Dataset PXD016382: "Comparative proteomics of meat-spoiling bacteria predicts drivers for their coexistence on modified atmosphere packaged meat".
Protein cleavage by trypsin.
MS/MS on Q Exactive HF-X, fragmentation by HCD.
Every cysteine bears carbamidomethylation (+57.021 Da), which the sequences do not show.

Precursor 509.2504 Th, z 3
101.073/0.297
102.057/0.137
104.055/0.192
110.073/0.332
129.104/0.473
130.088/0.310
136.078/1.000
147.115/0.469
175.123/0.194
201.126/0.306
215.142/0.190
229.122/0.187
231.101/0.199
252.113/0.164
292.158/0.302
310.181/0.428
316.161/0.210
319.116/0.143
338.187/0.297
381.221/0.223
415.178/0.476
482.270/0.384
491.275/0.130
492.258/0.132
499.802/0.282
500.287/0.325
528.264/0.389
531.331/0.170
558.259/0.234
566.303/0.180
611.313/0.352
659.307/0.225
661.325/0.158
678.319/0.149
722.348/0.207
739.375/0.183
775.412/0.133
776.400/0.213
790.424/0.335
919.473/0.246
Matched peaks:
y1 147.115
y2 310.181
y3 381.221
y4 482.270
y5 611.313
y6 739.375
b3 415.178
b4 528.264
b5 659.307
y1-H2O 129.104
y1-NH3 130.088
y6-NH3 722.348
internal ET 231.101
internal NH 252.113
imm. Q 101.073
imm. E 102.057
imm. M 104.055
imm. H 110.073
imm. Y 136.078
Putative IDs:
  YNHLMQQETAYK [almost certain, 99%]
Mods: none
Chemical formula: C67H100N18O21S
Calculated mass: 1524.7031 Da
Share of listed intensity explained: 59%
Bond coverage: 9 of 11
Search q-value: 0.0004
From protein: Putative septum formation initiator DivIC (BTBSAS_60011, A0A1D2M0B4)
Species: Brochothrix thermosphacta
Observed mass: 1524.729 Da
Stretches of unproven order: Y1-H3